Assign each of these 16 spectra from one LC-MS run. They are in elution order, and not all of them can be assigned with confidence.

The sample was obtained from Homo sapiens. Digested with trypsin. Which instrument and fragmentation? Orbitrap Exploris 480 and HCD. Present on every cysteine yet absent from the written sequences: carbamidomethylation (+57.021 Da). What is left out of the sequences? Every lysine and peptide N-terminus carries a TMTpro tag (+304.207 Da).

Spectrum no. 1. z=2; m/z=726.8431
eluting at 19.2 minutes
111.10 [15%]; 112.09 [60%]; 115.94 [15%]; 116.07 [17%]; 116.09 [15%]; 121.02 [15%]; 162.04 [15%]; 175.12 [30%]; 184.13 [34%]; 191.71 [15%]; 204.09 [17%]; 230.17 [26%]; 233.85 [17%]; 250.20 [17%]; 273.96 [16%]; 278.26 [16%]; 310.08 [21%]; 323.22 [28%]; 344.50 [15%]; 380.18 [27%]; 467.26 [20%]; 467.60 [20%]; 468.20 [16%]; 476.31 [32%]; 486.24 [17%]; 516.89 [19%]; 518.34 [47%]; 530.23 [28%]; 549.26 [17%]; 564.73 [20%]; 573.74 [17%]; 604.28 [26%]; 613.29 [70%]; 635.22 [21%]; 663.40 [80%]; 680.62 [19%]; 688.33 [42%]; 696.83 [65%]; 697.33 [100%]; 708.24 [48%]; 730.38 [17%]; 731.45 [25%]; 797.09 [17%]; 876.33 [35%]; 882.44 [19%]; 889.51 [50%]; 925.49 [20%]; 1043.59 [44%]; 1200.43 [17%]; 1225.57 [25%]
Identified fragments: -
Sequence: no peptide assigned

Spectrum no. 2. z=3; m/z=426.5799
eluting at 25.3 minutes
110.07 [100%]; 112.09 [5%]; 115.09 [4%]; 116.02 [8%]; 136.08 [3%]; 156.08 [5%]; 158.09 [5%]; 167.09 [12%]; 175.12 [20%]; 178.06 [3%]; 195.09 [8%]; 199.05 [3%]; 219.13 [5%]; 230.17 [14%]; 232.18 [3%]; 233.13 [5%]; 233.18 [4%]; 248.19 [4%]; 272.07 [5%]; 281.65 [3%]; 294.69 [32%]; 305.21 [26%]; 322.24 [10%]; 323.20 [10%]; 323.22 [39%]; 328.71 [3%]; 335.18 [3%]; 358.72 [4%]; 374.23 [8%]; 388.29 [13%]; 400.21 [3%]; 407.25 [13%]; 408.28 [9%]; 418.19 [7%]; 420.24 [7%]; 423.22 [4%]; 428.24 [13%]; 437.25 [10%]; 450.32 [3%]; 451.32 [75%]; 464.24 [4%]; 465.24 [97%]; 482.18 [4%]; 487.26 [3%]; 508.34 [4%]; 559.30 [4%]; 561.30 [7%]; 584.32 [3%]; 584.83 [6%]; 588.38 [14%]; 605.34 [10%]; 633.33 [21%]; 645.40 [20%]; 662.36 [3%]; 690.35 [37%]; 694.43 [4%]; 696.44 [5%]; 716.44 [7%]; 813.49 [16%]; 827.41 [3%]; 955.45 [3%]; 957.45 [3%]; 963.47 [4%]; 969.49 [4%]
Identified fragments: -
Sequence: no reliable match

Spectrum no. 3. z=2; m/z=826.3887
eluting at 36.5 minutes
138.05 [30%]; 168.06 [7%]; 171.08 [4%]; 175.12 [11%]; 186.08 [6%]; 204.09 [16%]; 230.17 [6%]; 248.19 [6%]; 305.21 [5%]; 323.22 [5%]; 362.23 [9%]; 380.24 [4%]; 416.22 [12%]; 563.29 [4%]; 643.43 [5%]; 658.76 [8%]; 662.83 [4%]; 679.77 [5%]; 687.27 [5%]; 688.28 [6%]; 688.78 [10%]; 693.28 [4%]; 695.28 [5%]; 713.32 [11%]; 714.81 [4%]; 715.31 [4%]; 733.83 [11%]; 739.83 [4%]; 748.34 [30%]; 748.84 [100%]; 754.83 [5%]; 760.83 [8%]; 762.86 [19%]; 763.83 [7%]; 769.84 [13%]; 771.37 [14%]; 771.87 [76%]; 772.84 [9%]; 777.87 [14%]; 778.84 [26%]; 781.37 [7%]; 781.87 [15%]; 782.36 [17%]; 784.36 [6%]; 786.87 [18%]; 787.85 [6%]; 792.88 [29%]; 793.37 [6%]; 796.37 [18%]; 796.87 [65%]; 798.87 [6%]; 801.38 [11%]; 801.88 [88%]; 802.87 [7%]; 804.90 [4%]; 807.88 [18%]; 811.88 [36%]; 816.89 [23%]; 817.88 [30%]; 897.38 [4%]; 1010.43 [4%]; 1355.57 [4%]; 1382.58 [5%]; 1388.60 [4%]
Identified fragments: -
Sequence: none found

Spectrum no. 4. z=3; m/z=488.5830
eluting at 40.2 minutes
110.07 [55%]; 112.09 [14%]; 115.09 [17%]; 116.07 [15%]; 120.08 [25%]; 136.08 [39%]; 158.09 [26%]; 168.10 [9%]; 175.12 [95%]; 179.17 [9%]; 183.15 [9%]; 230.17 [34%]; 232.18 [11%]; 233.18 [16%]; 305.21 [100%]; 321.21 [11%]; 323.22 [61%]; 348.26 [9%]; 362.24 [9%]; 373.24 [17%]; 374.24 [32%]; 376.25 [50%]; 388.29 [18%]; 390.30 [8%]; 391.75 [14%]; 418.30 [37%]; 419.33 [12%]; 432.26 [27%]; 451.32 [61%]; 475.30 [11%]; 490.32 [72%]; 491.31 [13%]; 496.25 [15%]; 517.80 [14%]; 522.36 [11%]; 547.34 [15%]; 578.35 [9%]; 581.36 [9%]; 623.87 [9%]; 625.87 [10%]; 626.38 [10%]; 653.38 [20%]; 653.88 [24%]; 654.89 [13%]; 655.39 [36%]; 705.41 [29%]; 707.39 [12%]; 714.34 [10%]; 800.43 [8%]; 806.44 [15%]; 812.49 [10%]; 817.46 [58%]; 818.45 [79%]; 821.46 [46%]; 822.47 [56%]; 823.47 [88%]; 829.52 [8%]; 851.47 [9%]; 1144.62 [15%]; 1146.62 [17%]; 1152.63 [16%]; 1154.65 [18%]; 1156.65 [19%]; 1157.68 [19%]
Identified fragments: -
Sequence: no confident match

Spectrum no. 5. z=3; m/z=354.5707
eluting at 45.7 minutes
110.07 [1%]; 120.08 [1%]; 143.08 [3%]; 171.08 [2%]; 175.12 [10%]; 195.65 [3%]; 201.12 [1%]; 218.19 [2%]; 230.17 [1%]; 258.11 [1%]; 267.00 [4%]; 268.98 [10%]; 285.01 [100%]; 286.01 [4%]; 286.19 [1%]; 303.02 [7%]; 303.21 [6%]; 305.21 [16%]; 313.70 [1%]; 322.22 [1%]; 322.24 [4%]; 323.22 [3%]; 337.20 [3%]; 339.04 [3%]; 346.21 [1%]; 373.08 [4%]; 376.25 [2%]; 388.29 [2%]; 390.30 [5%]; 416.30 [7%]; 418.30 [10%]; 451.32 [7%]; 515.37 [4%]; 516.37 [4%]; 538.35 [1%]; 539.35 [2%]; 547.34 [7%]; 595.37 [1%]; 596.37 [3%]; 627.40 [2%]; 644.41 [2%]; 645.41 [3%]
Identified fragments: -
Sequence: unassigned

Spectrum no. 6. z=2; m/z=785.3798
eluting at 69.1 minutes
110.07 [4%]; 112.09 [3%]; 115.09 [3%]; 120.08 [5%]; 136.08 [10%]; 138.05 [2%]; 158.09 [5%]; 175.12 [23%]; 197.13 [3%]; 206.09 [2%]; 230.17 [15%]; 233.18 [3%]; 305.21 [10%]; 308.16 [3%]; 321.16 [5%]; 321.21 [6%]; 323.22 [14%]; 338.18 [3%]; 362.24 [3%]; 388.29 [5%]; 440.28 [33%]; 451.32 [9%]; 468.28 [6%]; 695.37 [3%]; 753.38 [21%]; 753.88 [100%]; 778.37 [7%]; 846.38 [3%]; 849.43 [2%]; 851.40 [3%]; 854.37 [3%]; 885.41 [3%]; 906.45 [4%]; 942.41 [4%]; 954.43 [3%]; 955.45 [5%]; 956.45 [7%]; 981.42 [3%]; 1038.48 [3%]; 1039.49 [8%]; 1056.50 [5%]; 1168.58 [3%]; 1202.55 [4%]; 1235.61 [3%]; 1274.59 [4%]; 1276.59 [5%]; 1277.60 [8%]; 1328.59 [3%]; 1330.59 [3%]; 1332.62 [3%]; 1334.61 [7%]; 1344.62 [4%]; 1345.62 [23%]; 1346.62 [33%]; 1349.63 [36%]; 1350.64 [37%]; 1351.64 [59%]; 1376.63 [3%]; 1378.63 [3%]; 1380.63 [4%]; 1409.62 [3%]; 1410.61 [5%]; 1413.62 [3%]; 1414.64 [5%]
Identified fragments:
112.09 imm. R-NH3
136.08 imm. Y
158.09 y1-NH3
175.12 y1
305.21 tag ion
321.16 y2-NH3
338.18 y2
440.28 a1
468.28 b1
753.38 p-CH4SO^2
846.38 b4
942.41 b5-CH4SO
955.45 y7
1038.48 y8-CH4SO
1168.58 b7-CH4SO
Sequence: YM[Oxidation]ACCLLYR
Estimated probability: 80%
Other contenders: something else 20%

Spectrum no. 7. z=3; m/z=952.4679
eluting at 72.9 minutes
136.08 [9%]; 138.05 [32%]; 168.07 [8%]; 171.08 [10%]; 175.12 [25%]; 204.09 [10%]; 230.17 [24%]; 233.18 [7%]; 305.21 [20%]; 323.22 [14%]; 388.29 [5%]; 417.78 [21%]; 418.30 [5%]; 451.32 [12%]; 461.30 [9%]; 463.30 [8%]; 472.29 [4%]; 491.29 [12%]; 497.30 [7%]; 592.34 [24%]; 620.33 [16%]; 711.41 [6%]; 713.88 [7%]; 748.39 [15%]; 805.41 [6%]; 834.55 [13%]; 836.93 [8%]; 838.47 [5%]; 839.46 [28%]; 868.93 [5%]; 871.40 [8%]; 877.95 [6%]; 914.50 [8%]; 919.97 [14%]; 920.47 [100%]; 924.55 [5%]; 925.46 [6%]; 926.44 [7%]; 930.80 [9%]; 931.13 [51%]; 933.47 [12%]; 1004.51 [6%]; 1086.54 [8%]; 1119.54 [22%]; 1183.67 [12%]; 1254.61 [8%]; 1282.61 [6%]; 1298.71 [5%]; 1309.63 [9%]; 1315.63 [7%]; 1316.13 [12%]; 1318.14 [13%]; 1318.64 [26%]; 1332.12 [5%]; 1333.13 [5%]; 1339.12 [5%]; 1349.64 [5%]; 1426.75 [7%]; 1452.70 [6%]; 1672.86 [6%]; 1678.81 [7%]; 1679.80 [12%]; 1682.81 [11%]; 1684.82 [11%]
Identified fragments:
136.08 imm. Y
175.12 y1
305.21 tag ion
417.78 y4^2
463.30 a1
491.29 b1
592.34 y7^2
620.33 b2
713.88 y10^2
748.39 b3
805.41 b4
834.55 y4
836.93 y12-CH4SO^2
868.93 y12^2
926.44 y13^2
931.13 p-CH4SO^3
933.47 b5
1004.51 b6
1119.54 b7
1183.67 y7
1254.61 a8
1282.61 b8
1298.71 y8
1426.75 y10
1672.86 y12-CH4SO
Sequence: WEQGQADYM[Oxidation]GADSFDNIKR
Estimated probability: 99%
Error: -0.8 ppm

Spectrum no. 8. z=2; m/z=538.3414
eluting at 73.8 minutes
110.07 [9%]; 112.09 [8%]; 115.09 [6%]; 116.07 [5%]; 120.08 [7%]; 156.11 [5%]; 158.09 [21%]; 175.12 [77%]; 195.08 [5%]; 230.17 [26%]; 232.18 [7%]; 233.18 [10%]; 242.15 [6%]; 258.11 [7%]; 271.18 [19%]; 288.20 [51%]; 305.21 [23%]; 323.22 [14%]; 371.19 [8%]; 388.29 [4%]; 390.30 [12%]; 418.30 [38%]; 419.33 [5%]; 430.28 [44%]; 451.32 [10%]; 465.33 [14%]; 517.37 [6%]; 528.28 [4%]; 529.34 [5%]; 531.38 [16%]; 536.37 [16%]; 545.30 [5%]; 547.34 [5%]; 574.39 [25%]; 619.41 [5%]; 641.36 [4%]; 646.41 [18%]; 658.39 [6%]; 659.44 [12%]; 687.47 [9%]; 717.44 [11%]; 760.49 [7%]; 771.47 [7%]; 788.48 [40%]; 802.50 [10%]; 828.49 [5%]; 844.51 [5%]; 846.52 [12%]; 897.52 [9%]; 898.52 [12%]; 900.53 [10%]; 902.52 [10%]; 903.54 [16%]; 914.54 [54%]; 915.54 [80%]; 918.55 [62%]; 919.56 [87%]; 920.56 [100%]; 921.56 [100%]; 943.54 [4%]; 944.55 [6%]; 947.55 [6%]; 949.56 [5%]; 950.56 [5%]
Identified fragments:
112.09 imm. R-NH3
158.09 y1-NH3
175.12 y1
258.11 int(DAA)
271.18 y2-NH3
288.20 y2
305.21 tag ion
371.19 int(IDAA)
390.30 a1
418.30 b1
430.28 y4
528.28 y5-NH3
531.38 b2
545.30 y5
641.36 y6-NH3
646.41 b3
658.39 y6
717.44 b4
760.49 a5
788.48 b5
Sequence: IIDAALR
Estimated probability: 90%
Error: -3.7 ppm

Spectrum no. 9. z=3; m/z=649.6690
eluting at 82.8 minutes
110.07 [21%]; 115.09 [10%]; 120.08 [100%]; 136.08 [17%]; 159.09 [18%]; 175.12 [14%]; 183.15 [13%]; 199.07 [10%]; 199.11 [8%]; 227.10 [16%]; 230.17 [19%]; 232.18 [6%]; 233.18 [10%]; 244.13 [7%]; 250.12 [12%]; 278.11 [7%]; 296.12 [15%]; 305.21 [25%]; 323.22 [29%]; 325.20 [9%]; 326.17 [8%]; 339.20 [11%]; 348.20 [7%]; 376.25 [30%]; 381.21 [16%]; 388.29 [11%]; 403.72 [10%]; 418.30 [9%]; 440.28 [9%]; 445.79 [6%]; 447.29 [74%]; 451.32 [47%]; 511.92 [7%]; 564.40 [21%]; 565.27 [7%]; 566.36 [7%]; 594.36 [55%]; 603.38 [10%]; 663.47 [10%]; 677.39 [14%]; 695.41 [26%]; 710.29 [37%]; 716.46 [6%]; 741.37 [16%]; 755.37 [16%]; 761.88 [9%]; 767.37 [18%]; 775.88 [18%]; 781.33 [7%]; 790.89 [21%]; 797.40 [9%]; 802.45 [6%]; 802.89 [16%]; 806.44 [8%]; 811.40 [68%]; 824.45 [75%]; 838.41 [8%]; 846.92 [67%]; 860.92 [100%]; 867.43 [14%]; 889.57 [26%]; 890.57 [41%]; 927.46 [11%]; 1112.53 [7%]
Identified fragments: -
Sequence: no reliable match

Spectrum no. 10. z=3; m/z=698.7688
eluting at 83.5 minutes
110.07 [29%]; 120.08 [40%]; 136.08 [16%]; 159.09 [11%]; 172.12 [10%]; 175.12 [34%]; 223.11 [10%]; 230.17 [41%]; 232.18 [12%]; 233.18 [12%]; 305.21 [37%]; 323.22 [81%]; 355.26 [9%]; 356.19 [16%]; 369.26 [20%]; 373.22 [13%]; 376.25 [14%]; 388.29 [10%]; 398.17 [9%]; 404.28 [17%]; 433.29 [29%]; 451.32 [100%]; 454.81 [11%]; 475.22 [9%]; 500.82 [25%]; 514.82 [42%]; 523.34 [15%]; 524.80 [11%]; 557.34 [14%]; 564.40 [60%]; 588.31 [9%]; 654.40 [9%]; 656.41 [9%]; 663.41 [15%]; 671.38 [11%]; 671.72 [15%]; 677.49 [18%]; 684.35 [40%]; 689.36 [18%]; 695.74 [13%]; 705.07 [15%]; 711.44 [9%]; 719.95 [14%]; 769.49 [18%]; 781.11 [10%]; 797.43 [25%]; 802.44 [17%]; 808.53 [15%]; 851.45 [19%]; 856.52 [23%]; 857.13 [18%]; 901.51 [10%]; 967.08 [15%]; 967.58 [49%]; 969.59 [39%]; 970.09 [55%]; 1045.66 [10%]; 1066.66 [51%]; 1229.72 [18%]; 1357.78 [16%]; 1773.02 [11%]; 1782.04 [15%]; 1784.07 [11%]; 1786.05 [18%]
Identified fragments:
136.08 imm. Y
175.12 y1
305.21 tag ion
356.19 y3-NH3
369.26 b1^2
373.22 y3
433.29 b2^2
514.82 b3^2
557.34 y5
654.40 b6-H2O^2
656.41 y6
663.41 b6^2
719.95 b7^2
769.49 y7
856.52 y8
1066.66 y10
1229.72 y11
1357.78 y12
Sequence: KQYPISLVLAPTR
Estimated probability: 99%
Error: -0.6 ppm

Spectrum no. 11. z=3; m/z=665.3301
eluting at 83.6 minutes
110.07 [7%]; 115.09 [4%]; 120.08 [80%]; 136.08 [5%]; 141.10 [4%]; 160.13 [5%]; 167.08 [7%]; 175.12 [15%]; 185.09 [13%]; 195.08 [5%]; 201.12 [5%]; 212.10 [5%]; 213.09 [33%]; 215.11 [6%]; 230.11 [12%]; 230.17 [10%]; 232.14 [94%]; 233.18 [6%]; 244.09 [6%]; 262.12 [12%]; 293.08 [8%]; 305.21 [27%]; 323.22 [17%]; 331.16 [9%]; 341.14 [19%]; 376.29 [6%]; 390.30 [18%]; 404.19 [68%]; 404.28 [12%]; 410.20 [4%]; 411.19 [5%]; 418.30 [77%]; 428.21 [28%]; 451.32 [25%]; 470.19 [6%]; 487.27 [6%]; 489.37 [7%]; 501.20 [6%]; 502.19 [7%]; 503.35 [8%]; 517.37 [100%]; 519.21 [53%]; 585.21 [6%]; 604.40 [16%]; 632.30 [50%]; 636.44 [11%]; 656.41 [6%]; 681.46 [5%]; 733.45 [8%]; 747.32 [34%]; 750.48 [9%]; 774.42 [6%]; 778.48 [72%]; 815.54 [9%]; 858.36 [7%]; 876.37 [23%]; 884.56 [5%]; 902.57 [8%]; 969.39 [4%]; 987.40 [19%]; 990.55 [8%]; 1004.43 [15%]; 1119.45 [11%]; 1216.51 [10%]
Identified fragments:
120.08 imm. F
175.12 y1
185.09 int(PD-CO)
212.10 int(NP)
213.09 int(PD)
215.11 y2-NH3
232.14 y2
244.09 int(DQ)
262.12 int(FN)
305.21 tag ion
341.14 int(PDQ)
390.30 a1
404.19 y4
418.30 b1
470.19 int(PDQE)
489.37 a2
501.20 y5-H2O
502.19 y5-NH3
517.37 b2
519.21 y5
585.21 int(PDQED)
632.30 y6
636.44 a3
747.32 y7
750.48 a4
778.48 b4
858.36 y8-H2O
876.37 y8
987.40 y9-NH3
990.55 b6
1004.43 y9
1119.45 y10
1216.51 y11
Sequence: LVFNPDQEDLDGDGR
Estimated probability: 99%
Error: -1.4 ppm

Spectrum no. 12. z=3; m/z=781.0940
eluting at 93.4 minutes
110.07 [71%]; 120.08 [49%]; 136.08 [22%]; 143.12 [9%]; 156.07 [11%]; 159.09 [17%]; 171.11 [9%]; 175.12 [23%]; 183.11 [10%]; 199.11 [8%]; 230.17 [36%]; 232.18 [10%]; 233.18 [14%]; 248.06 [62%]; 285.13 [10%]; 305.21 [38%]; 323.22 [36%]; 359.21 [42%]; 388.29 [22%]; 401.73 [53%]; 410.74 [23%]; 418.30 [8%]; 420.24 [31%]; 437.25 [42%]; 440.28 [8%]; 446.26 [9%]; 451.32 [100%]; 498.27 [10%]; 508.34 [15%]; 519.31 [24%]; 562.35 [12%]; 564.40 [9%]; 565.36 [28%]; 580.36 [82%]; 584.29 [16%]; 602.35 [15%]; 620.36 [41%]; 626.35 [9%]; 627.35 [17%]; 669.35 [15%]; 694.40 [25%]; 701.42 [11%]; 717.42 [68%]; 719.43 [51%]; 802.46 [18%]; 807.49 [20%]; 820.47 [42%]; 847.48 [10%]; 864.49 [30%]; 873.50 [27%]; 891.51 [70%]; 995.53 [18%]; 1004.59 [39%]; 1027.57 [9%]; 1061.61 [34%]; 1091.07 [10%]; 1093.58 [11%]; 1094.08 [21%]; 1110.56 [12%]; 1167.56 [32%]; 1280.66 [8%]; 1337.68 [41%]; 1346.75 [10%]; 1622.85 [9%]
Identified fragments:
110.07 imm. H
120.08 imm. F
143.12 int(IG-CO)
171.11 int(IG)
285.13 int(FH)
305.21 tag ion
359.21 y3^2
420.24 b1
451.32 y1
498.27 y5^2
519.31 b2
562.35 y2-H2O
580.36 y2
584.29 y7^2
602.35 b3-H2O
620.36 b3
669.35 y9^2
701.42 b4-H2O
717.42 y3
719.43 b4
802.46 b5-H2O
820.47 b5
864.49 y4
873.50 b6-H2O
891.51 b6
995.53 y5
1004.59 b7
1061.61 b8
1110.56 y6
1280.66 y8
1337.68 y9
1346.75 b11
1622.85 y12
Sequence: DVTVTAIGIGDMFHEK
Estimated probability: 99%
Error: -1.8 ppm

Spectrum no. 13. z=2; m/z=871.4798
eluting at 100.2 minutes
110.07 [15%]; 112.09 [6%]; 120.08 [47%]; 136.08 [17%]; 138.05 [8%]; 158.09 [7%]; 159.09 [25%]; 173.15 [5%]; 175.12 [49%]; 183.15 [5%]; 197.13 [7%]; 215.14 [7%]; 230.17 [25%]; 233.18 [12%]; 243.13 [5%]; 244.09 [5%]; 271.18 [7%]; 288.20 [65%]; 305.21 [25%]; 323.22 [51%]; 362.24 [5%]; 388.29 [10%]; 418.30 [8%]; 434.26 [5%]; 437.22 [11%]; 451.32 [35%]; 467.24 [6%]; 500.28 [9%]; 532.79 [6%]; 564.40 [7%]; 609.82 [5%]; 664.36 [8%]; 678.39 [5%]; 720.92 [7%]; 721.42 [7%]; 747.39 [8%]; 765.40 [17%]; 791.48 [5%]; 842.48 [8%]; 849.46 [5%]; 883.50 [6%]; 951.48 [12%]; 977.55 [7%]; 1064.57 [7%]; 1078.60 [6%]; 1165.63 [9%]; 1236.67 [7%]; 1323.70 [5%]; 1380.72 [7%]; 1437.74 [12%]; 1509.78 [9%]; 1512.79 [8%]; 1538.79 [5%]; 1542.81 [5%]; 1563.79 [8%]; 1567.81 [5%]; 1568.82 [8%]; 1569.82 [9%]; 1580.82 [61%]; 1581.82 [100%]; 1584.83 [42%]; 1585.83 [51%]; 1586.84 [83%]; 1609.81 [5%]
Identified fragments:
112.09 imm. R-NH3
120.08 imm. F
158.09 y1-NH3
159.09 imm. W
175.12 y1
271.18 y2-NH3
288.20 y2
305.21 tag ion
362.24 b1
664.36 b5
678.39 y6
747.39 b6-H2O
765.40 b6
791.48 y7
951.48 b7
977.55 y8
1064.57 b8
1078.60 y9
1323.70 y12
1380.72 y13
Sequence: GGSASTWLTAFALR
Estimated probability: 99%
Error: -1.9 ppm

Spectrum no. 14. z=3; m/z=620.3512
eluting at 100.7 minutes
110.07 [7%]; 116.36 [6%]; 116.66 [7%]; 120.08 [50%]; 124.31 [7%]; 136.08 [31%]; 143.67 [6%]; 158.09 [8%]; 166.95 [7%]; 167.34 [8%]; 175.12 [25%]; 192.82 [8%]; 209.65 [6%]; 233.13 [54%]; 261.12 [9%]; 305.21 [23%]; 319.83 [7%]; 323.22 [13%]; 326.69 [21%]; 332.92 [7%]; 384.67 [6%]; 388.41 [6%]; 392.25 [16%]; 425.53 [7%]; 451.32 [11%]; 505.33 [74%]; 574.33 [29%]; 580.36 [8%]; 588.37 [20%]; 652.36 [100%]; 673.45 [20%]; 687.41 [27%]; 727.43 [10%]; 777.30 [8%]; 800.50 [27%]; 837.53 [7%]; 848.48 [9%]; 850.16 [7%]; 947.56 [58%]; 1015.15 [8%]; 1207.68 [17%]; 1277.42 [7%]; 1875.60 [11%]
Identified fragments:
120.08 imm. F
136.08 imm. Y
158.09 y1-NH3
175.12 y1
233.13 int(PY-CO)
261.12 int(PY)
305.21 tag ion
392.25 b1
505.33 b2
574.33 y5
588.37 b3-CH4SO
652.36 b3
687.41 y6
800.50 y7
947.56 y8
1207.68 y10
Sequence: SLM[Oxidation]PYFLLTQAVR
Estimated probability: 98%
Error: -1.6 ppm

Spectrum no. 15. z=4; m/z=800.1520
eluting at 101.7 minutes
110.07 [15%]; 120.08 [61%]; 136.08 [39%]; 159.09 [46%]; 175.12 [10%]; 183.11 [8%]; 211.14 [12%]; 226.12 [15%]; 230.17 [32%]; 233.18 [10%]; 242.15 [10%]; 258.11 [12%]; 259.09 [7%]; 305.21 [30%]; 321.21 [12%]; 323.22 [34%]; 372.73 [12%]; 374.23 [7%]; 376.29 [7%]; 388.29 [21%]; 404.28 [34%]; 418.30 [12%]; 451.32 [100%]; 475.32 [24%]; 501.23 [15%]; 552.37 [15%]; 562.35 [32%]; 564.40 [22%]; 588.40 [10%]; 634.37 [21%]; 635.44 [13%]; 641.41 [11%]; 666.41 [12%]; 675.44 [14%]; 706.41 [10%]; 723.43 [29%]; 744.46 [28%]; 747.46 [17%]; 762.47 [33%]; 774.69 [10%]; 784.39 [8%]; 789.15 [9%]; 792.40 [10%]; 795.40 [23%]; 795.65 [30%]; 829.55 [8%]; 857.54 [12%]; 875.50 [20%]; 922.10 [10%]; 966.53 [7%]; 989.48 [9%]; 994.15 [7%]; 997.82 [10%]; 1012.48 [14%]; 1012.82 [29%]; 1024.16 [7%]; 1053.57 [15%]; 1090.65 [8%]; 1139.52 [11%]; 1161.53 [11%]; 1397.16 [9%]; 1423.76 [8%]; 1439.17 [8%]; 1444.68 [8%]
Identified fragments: -
Sequence: unassigned

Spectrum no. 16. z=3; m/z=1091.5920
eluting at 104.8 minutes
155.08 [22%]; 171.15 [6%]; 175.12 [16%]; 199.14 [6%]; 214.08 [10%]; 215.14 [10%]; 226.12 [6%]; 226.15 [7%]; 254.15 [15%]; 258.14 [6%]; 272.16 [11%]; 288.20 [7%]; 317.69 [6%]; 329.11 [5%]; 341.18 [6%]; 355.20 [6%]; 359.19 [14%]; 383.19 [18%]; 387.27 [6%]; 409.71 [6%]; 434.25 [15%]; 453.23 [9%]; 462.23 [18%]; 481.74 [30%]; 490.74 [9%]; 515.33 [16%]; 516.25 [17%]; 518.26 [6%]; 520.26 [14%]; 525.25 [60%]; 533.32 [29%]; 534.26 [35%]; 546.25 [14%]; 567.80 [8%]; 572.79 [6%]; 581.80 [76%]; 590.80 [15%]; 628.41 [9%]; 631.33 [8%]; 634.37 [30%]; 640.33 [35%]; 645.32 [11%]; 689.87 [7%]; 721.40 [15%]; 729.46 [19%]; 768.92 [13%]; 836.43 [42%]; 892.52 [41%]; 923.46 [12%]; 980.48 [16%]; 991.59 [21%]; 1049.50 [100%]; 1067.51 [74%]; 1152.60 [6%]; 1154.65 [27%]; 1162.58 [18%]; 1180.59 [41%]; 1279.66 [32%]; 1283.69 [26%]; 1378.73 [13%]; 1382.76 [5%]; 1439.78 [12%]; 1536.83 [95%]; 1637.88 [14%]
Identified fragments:
155.08 int(PG)
171.15 int(VV-CO)
175.12 y1
199.14 int(VV)
215.14 int(LT)
254.15 int(PGV)
258.14 int(GSI)
272.16 int(GLT)
288.20 y2
355.20 int(TPGV)
359.19 int(SGLT)
383.19 int(PGVE)
387.27 y3
434.25 b1
515.33 y4
533.32 b2
546.25 int(PGVEY)
628.41 y5
634.37 b3
645.32 int(PGVEYV)
721.40 b4
729.46 y6
768.92 y13^2
836.43 b5
892.52 y7
923.46 b6
980.48 b7
991.59 y8
1049.50 b8-H2O
1067.51 b8
1152.60 a9
1154.65 y9
1162.58 b9-H2O
1180.59 b9
1279.66 b10
1283.69 y10
1378.73 b11
1382.76 y11
1439.78 y12
1536.83 y13
1637.88 y14
Sequence: EVTSDSGSIVVSGLTPGVEYVYTIQVLR
Estimated probability: 99%
Error: +0.9 ppm